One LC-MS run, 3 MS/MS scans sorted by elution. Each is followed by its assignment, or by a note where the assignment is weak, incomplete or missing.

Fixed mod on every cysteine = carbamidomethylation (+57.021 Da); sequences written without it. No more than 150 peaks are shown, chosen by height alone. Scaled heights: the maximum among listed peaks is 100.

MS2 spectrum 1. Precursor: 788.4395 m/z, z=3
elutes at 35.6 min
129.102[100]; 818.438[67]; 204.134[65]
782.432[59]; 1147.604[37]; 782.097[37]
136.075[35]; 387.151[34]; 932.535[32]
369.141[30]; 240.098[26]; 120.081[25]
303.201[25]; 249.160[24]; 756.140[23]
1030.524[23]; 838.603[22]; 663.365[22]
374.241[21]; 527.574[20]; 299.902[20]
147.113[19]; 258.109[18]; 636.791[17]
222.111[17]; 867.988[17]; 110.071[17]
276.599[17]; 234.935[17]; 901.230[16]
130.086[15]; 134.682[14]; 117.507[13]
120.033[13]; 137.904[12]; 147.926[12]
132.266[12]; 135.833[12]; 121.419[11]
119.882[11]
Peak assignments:
147.113 y1 +K
204.134 y2 +G
303.201 y3 +V
374.241 y4 +A
818.438 y9
1147.604 y12 +NSK
867.988 y17²⁺
258.109 b2 +EQ
387.151 b3 +E
129.102 y1-H2O
130.086 y1-NH3
240.098 b2-H2O
369.141 b3-H2O
782.097 precursor-H2O³⁺
782.432 precursor-NH3³⁺
120.081 immonium F
Ranking:
#1 EQEIKTLFLINSKSSAAQAVGK as its M+1 isotope (0.90)
Formula: C104H176N28O34
Intensity explained: 58%
Measured neutral mass: 2362.297 Da (M+1 peak)
Residues whose order the peaks leave open: E1-Q2, I4-K5, T6-I10, N11-K13, S14-Q18

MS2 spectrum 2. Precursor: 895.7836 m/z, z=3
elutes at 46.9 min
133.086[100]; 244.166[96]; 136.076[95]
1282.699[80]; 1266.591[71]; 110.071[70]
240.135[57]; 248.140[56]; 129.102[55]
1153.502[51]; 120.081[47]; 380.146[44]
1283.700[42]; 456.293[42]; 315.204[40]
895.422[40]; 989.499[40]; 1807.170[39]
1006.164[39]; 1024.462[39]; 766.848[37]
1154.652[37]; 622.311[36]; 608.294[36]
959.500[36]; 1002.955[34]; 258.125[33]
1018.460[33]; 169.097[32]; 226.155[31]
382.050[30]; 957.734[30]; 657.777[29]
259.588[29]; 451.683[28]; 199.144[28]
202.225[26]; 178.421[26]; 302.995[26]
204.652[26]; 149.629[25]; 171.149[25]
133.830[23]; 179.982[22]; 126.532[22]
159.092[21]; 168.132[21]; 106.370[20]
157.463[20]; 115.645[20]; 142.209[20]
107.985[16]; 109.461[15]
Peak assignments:
456.293 y4
1282.699 y11
608.294 b5
1024.462 b8 +W[Oxidation]VD
1153.502 b9 +E
1266.591 b10 +L
766.848 b12²⁺ +HE
110.071 immonium H
159.092 immonium W
1283.700 y11 M+1
Ranking:
#1 RHEQGW[Oxidation]VDELHENLDELIPAIR (0.35)
Measured neutral mass: 2684.329 Da

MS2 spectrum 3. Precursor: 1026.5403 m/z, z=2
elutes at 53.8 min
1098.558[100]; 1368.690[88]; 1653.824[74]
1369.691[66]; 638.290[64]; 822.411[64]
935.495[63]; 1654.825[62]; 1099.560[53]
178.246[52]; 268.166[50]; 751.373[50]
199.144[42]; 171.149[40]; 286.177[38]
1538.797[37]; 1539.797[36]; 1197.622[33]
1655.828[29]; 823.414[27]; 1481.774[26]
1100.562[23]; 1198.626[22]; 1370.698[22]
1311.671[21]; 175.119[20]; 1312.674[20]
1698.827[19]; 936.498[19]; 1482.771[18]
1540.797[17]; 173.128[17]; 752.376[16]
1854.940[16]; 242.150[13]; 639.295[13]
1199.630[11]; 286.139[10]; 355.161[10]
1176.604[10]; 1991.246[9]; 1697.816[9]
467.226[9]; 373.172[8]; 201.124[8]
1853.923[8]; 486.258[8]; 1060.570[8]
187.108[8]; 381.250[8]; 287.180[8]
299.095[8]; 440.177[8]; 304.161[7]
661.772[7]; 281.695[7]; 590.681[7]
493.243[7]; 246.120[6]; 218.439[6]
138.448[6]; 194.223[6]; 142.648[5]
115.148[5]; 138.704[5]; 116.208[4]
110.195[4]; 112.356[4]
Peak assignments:
175.119 y1 +R
304.161 y2 +E
467.226 y3 +Y
638.290 y5 +GN
751.373 y6 +L
822.411 y7 +A
935.495 y8 +L
1098.558 y9 +Y
1197.622 y10 +V
1311.671 y11 +N
1368.690 y12 +G
1481.774 y13 +L
1538.797 y14 +G
1653.824 y15 +N[Deamidated]
199.144 b2 +VV
286.177 b3 +S
268.166 b3-H2O
381.250 b4-H2O
171.149 a2
173.128 SL-CO internal
187.108 VS internal
201.124 SL internal
242.150 ALG internal
286.139 LN[Deamidated]G internal
373.172 SLN[Deamidated]G internal
287.180 b3 M+1
639.295 y5 M+1
752.376 y6 M+1
823.414 y7 M+1
936.498 y8 M+1
1099.560 y9 M+1
1100.562 y9 M+2
1198.626 y10 M+1
1199.630 y10 M+2
1312.674 y11 M+1
1369.691 y12 M+1
1370.698 y12 M+2
1482.771 y13 M+1
1539.797 y14 M+1
1540.797 y14 M+2
1654.825 y15 M+1
1655.828 y15 M+2
Ranking:
#1 VVSLN[Deamidated]GLGNVYLALGNYER (0.90)
Formula: C92H146N24O29
Precursor error: -1.3 ppm
Intensity explained: 85%
Measured neutral mass: 2051.066 Da
Residues whose order the peaks leave open: G15-N16

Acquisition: Origin (species): Prevotella intermedia ATCC 25611 = DSM 20706. The sample: strain: ATCC 25611. The sample was digested using trypsin. Spectrometer: Orbitrap Fusion Lumos.